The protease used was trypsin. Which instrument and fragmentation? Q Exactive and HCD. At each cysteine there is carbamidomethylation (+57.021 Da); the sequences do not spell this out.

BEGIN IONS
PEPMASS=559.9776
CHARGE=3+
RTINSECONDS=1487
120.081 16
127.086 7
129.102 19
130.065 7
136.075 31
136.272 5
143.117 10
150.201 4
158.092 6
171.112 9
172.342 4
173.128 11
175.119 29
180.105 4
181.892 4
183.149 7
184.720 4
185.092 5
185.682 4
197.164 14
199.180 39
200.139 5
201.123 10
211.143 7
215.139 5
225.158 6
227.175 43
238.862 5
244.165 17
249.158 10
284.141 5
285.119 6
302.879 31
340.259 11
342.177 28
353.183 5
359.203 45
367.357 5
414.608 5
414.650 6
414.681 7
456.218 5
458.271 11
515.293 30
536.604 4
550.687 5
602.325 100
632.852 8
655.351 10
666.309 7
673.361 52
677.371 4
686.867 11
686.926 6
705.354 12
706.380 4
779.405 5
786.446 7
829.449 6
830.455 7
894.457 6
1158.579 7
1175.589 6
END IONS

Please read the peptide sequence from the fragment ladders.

For precursor m/z 559.9776 and charge 3+: neutral mass 1676.911 Da.

Reading from the C-terminal end, the y series starts at water plus a proton (19.018):
y1 175.119: +156.101 = R
y3 359.203: +184.084 = tentatively P + S, order unknown
y4 458.271: +99.068 = V
y5 515.293: +57.022 = G
y6 602.325: +87.032 = S
y7 673.361: +71.036 = A
y8 786.446: +113.085 = L/I
y 1175.589: +389.143 = a stretch that the mass alone does not identify
Remainder from the last y ion to MH+: 502.33 = a stretch that the mass alone does not identify

The b ions, taken from the N-terminus, build up from a proton (1.007):
b2 227.175: +226.168 = a gap consistent with L/I + L/I
b3 340.259: +113.084 = L/I

From b 340.259, y 1175.589 and the neutral mass: 163.08 = Y

Combined: [gap 226.168]LY[gap 389.143]LASGV[gap 184.084]R. These steps give only the mass of each gap. L stands for leucine or isoleucine, which have the same mass.

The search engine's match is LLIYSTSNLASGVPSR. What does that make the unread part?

Gap 226.168 -> LL (226.168)
Gap 389.143 -> STSN (389.155)
Gap 184.084 -> PS (184.085)
Peptide mass: 1676.910 Da (calculated).

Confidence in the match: almost certain, 99%
Peak identities:
175.12,y1
359.20,y3
180.11,y3 2+
458.27,y4
515.29,y5
602.33,y6
673.36,y7
786.45,y8
1175.59,y12
227.18,b2
340.26,b3
158.09,y1-NH3
342.18,y3-NH3
655.35,y7-H2O
1158.58,y12-NH3
199.18,a2
185.09,internal PS
136.08,imm(Y)